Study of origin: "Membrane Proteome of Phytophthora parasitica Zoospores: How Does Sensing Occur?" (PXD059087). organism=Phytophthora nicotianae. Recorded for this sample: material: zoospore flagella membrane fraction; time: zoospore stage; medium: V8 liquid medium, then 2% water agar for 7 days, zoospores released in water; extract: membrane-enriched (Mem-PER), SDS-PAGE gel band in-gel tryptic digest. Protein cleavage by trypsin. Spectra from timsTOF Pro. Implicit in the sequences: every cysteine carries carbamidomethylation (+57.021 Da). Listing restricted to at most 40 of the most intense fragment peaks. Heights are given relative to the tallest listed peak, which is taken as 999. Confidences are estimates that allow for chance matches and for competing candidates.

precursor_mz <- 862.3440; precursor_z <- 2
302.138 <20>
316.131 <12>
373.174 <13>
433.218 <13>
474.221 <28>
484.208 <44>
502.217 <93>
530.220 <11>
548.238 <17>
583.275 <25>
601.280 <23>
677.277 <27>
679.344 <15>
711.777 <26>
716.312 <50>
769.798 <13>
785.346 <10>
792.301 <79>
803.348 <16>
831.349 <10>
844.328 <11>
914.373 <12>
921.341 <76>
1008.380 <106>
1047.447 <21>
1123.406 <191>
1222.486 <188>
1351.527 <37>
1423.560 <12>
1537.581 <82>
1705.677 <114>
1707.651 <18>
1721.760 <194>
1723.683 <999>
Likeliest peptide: SVDAEVDSEDEDEER [very strong, 99%]
Modified residues: none; Molecular formula: C66H102N18O36; Monoisotopic mass: 1722.6704 Da; Error: +1.8 ppm; Bonds covered: 10 of 14
Interpreted peaks:
302.138 <20> (b3)
316.131 <12> (unassigned)
373.174 <13> (b4)
433.218 <13> (unassigned)
474.221 <28> (a5)
484.208 <44> (b5-H2O)
502.217 <93> (b5)
530.220 <11> (y4-H2O)
548.238 <17> (y4)
583.275 <25> (b6-H2O)
601.280 <23> (b6)
677.277 <27> (y5)
679.344 <15> (unassigned)
711.777 <26> (y12(2+))
716.312 <50> (b7)
769.798 <13> (unassigned)
785.346 <10> (b8-H2O)
792.301 <79> (y6)
803.348 <16> (b8)
831.349 <10> (unassigned)
844.328 <11> (unassigned)
914.373 <12> (b9-H2O)
921.341 <76> (y7)
1008.380 <106> (y8)
1047.447 <21> (unassigned)
1123.406 <191> (y9)
1222.486 <188> (y10)
1351.527 <37> (y11)
1423.560 <12> (unassigned)
1537.581 <82> (y13)
1705.677 <114> (unassigned)
1707.651 <18> (unassigned)
1721.760 <194> (unassigned)
1723.683 <999> (precursor)